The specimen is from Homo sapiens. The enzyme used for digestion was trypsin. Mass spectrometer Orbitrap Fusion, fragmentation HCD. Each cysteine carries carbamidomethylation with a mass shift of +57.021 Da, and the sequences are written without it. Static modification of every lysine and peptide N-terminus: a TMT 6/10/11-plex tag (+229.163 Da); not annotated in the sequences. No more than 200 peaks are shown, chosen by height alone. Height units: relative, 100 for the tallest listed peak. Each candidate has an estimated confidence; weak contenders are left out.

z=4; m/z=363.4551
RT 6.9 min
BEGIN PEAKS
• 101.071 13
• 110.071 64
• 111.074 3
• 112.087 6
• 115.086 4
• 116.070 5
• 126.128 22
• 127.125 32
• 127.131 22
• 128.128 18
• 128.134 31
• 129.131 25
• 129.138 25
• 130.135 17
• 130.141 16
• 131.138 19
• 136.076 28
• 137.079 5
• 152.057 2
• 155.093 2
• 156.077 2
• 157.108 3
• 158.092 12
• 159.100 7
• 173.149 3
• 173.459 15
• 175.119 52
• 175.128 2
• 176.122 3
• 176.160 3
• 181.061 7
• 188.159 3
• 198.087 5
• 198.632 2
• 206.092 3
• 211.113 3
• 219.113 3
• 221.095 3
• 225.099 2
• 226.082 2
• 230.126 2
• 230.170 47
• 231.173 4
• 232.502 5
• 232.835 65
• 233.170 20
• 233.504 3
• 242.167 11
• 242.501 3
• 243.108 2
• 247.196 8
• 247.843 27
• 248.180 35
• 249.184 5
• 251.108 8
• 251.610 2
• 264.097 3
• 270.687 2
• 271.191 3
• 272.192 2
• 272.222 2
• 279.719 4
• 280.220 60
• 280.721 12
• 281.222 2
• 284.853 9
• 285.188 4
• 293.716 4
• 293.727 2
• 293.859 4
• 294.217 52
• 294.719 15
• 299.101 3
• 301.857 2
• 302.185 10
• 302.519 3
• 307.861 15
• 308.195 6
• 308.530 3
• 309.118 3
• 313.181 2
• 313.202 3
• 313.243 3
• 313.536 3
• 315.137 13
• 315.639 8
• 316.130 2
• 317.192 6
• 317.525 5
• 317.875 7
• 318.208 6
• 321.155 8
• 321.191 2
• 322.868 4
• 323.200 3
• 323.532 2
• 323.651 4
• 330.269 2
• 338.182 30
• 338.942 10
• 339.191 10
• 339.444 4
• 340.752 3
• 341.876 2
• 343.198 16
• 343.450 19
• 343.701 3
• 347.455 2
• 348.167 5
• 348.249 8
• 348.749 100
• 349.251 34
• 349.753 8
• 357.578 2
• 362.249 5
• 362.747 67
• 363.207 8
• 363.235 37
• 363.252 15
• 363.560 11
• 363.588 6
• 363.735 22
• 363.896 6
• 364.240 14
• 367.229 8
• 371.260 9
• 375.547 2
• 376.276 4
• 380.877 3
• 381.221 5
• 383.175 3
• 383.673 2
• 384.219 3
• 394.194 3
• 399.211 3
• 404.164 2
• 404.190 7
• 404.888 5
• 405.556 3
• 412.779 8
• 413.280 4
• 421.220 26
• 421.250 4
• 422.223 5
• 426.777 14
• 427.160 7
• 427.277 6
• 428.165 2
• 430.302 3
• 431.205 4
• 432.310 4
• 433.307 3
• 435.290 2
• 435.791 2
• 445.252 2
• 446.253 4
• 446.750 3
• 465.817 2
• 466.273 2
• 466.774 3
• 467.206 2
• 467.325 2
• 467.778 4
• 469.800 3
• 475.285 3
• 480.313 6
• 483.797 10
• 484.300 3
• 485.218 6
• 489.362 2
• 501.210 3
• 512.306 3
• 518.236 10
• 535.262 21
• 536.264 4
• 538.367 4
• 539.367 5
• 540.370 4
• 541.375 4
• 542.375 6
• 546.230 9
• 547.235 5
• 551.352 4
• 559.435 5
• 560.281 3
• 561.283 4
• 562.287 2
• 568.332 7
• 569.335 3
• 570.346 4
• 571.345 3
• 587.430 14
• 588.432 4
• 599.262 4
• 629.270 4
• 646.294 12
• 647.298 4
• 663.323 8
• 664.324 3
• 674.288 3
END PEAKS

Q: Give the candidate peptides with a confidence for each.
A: KHQNM[Oxidation]YR (98%)

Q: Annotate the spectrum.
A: Imm-H (110.071), b1++ (294.217), y1 (175.119), whole tag (230.170), tag reporter (127.125), tag reporter (128.134), y2 (338.182), Imm-Y (136.076), y3-CH4SO (421.220), tag reporter (129.138), tag reporter (129.131), tag reporter (126.128), tag reporter (127.131), y4-CH4SO (535.262), tag reporter (131.138), tag reporter (128.128), tag reporter (130.135), tag reporter (130.141), b1++ isotope (294.719), b1 (587.430), b3++ (426.777), Imm-Q (101.071), y1-NH3 (158.092), b2+++ (242.167), b4++ (483.797), b3+++ (284.853), y5-CH4SO (663.323), y2-NH3 (321.155), Imm-R-NH3 (112.087), b3++ isotope (427.277), y3 (485.218), y3-CH4SO isotope (422.223), a1 (559.435), Imm-Y isotope (137.079), whole tag isotope (231.173), y4-CH4SO isotope (536.264), b3+++ isotope (285.188), b1 isotope (588.432), b4+++ (322.868), y4 (599.262), b2+++ isotope (242.501), y1 isotope (176.122), b4+++ isotope (323.200), b4-NH3++ (475.285), b4++ isotope (484.300), Imm-H isotope (111.074), y1-H2O (157.108), y5-CH4SO isotope (664.324), b4+++ 2nd isotope (323.532), precursor-CH4SO++++ (347.455), y3-H2O (467.206)

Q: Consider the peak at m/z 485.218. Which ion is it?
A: The ion y3 accounts for m/z 485.218: the last 3 residues (MYR), charge 1+.